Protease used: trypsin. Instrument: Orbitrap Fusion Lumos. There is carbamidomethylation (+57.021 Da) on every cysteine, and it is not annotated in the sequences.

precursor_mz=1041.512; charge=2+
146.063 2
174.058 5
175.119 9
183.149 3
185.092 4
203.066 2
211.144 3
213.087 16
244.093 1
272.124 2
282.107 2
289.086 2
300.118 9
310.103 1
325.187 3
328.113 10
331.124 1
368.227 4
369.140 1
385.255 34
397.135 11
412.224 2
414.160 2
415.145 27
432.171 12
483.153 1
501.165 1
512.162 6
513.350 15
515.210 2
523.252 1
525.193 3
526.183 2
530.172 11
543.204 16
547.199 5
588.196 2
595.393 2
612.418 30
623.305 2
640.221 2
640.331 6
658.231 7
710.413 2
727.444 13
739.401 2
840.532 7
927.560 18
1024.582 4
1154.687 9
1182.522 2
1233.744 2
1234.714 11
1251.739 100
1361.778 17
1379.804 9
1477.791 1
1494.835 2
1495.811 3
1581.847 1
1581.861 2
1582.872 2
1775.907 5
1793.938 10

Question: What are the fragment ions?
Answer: y1 +R at 175.119, y3 +PL at 385.255, y4 +K at 513.350, y5 +V at 612.418, y6 +D at 727.444, y7 +L at 840.532, y8 +S at 927.560, y10 +LN at 1154.687, y11 +P at 1251.739, y12 +Q at 1379.804, y13 +D at 1494.835, y14 +S at 1581.861, y16 +PD at 1793.938, b1 +[Acetyl]-M at 174.058, b2 +D at 289.086, b4 +PD at 501.165, b5 +S at 588.196, y3-NH3 at 368.227, y5-NH3 at 595.393, y6-NH3 at 710.413, y9-NH3 at 1024.582, y11-NH3 at 1234.714, y12-H2O at 1361.778, y13-NH3 at 1477.791, y13-NH3++ at 739.401, b4-H2O at 483.153, a1 at 146.063, internal PL-CO at 183.149, internal DP-CO at 185.092, internal DS at 203.066, internal PL at 211.144, internal DP at 213.087, internal DQ at 244.093, internal PDS-H2O at 282.107, internal PDS at 300.118, internal PLN at 325.187, internal DPD at 328.113, internal SDQ at 331.124, internal DPDS at 415.145, internal PDSDQ at 543.204, internal PLNSLD at 640.331, y14 isotope at 1582.872

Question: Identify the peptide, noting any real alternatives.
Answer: [Acetyl]-MDPDSDQPLNSLDVKPLR, 99%

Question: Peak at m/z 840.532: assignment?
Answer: Assignment for m/z 840.532: y7, i.e. the last 7 residues (LDVKPLR), charge 1+.

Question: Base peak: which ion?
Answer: Ion: y11. m/z: 1251.739. Corresponds to the last 11 residues (PLNSLDVKPLR), charge 1+.

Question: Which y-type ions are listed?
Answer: y1, y3, y4, y5, y6, y7, y8, y10, y11, y12, y13, y14 and y16.

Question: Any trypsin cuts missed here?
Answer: No.